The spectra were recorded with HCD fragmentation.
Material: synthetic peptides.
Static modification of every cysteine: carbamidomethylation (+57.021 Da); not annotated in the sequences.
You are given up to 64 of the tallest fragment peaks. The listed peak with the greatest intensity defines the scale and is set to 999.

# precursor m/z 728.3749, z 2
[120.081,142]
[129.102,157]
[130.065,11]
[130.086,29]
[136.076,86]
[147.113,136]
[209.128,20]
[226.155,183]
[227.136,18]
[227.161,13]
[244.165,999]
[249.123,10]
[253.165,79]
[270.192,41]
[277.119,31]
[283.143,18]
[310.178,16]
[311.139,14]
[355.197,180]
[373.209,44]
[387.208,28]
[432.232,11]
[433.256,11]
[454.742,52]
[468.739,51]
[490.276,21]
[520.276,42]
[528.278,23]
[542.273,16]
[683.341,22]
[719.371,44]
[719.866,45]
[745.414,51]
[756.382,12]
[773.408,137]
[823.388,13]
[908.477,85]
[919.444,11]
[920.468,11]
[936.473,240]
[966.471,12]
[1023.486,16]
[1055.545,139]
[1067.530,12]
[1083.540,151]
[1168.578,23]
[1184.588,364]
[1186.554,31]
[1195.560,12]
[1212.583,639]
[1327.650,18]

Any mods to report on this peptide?
No, nothing to report.

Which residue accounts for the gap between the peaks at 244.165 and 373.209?
The interval measures 129.044 and matches glutamate (E), residue mass 129.043.

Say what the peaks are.
y1 +K (147.11), y2 +P (244.17), y3 +E (373.21), y4 +F (520.28), y5 +Y (683.34), y7 +PW (966.47), y8 +G (1023.49), y9 +Y (1186.55), b2 +IR (270.19), b3 +Y (433.26), b4 +G (490.28), b6 +PW (773.41), b6^2+ (387.21), b7 +Y (936.47), b7^2+ (468.74), b8 +F (1083.54), b8^2+ (542.27), b9 +E (1212.58), y1-18 (129.10), y1-17 (130.09), y2-18 (226.16), y2-17 (227.14), y3-18 (355.20), b2-17 (253.17), b6-17 (756.38), b7-17 (919.44), b9-17 (1195.56), a6 (745.41), a7 (908.48), a8 (1055.55), a9 (1184.59), parent-18^2+ (719.37), parent-17^2+ (719.87), FE-28 internal (249.12), FE internal (277.12), YF-28 internal (283.14), YF internal (311.14), imm. F (120.08), imm. Y (136.08)

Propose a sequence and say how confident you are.
IRYGPWYFEPK
Confidence: confident
Other possibilities: nothing close

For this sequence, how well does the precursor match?
Calculated m/z 728.3746 implies an error of +0.4 ppm.

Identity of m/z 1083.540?
It is b8 at m/z 1083.540: the first 8 residues (IRYGPWYF), charge 1+.

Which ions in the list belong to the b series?
b2, b3, b4, b6, b7, b8 and b9.

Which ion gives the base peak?
What appears at m/z 244.165 is y2, namely the last 2 residues (PK), charge 1+.